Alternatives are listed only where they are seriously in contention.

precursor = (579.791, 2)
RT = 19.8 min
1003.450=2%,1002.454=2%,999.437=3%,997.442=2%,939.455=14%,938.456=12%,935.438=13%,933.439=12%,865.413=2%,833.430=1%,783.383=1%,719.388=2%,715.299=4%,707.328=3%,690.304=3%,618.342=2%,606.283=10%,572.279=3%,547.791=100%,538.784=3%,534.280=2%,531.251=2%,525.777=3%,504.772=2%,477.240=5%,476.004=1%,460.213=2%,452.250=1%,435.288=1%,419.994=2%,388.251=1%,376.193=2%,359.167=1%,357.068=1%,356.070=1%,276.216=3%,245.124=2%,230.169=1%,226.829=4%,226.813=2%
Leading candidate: (tmtpro)-M(ox)TETNSR
ID confidence: 90%
Mods: a TMTpro tag on the N-terminus and oxidation on M1; Molecular formula: C39[13C]7H80N12[15N]2O18S; Calculated monoisotopic mass: 1157.5671 Da; Intensity explained: 57%; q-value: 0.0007; Species: Bdellovibrio bacteriovorus; Precursor neutral mass: 1157.567 Da; Order not fixed by the main ion series: N5-R7
Assignments: {"y2-NH3": 245.124, "y3-NH3": 359.167, "y3": 376.193, "b1": 452.250, "y4-NH3": 460.213, "y4": 477.240, "parent-CH4SO++": 547.791, "y5": 606.283, "b3-CH4SO": 618.342, "y6-NH3": 690.304, "y6": 707.328, "b4-CH4SO": 719.388, "b4": 783.383, "b5-CH4SO": 833.430}

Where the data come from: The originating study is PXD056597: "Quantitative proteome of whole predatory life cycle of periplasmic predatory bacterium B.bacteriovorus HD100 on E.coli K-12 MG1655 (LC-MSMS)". Organism(s): Bdellovibrio bacteriovorus HD100. The sample: strain: HD100 and K-12 MG1655; material: cell pellet; genotype: wild type; medium: Ca/HEPES buffer. enzyme=trypsin. What were the spectra measured on? Orbitrap Fusion Lumos.